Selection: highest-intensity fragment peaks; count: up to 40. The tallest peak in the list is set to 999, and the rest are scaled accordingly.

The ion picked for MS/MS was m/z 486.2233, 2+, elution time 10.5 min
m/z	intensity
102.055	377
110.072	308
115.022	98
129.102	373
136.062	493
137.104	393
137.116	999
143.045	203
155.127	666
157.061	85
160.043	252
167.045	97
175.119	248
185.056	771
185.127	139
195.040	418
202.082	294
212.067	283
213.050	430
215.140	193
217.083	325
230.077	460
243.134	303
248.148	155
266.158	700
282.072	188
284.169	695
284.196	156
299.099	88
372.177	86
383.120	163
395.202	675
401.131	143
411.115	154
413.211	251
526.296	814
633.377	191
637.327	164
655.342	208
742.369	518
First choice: DNSELEEK(+8.01) - very strong, 99%
Mods: a heavy SILAC label on K8; Mass error: -1.5 ppm; Explained intensity: 63%; Bond coverage: 6 of 7; Protein: DNA repair protein RAD50 (RAD50, Q92878); Organism: Homo sapiens; Precursor neutral mass: 970.432 Da; Order not fixed by the main ion series: D1-N2
Labelled peaks: 155.127 -> y(1), 284.169 -> y(2), 413.211 -> y(3), 526.296 -> y(4), 655.342 -> y(5), 742.369 -> y(6), 230.077 -> b(2), 137.116 -> y(1)-H2O, 266.158 -> y(2)-H2O, 395.202 -> y(3)-H2O, 637.327 -> y(5)-H2O, 212.067 -> b(2)-H2O, 213.050 -> b(2)-NH3, 299.099 -> b(3)-H2O, 202.082 -> a(2), 215.140 -> internal-EL-CO, 217.083 -> internal-SE, 243.134 -> internal-EL, 372.177 -> internal-ELE, 102.055 -> Imm-E

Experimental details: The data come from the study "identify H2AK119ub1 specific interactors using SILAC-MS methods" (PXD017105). The origin of the sample is Homo sapiens. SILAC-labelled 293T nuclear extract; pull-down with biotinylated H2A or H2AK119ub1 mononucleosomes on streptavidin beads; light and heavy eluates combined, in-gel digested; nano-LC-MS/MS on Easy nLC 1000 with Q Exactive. The digesting enzyme was trypsin. Spectra were acquired by HCD fragmentation; the instrument was Q Exactive.